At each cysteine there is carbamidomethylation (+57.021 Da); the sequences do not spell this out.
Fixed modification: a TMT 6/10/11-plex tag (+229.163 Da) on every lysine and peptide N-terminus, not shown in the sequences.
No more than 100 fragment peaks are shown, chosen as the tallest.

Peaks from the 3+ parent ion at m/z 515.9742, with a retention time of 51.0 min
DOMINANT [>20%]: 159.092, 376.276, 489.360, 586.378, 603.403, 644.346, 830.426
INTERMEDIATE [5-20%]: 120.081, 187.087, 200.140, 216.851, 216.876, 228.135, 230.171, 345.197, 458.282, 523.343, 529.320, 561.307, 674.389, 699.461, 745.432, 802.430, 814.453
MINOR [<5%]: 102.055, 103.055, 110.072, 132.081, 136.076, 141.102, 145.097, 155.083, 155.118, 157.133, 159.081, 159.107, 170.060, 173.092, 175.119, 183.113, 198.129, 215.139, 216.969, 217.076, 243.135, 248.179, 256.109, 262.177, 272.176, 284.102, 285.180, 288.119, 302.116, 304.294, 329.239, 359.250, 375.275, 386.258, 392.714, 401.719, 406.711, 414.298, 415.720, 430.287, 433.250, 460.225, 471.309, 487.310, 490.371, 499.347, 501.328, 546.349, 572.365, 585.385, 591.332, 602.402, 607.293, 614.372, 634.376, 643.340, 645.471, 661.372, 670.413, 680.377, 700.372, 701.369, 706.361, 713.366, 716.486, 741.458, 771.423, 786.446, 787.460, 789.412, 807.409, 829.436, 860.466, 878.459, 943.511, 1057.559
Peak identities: [(159.092, "immonium W"), (200.140, "internal-LN-CO"), (228.135, "internal-LN"), (230.171, "intact tag"), (302.116, "internal-DW"), (345.197, "b1"), (359.250, "y1-NH3"), (376.276, "y1"), (430.287, "a2"), (458.282, "b2"), (489.360, "y2"), (501.328, "a3"), (529.320, "b3"), (586.378, "y3-NH3"), (603.403, "y3"), (644.346, "b4"), (699.461, "y4-NH3"), (716.486, "y4"), (802.430, "a5"), (830.426, "b5"), (943.511, "b6"), (1057.559, "b7")]
Candidates:
  DLADWLNIK [firm, 99%]
Mods: only the fixed ones | Calculated monoisotopic mass: 1544.8968 Da | Precursor error: +2.5 ppm | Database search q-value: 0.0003 | Organism: Rattus norvegicus | Order taken from the database: none

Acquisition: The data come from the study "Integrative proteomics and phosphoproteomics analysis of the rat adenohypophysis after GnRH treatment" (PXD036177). Organism: Rattus norvegicus. Conditions of this sample: material: adenohypophysis; multiplexed conditions: negative control and GnRH (gonadorelin) treated. Digestion of the proteins employed trypsin. Measured on Q Exactive HF (HCD).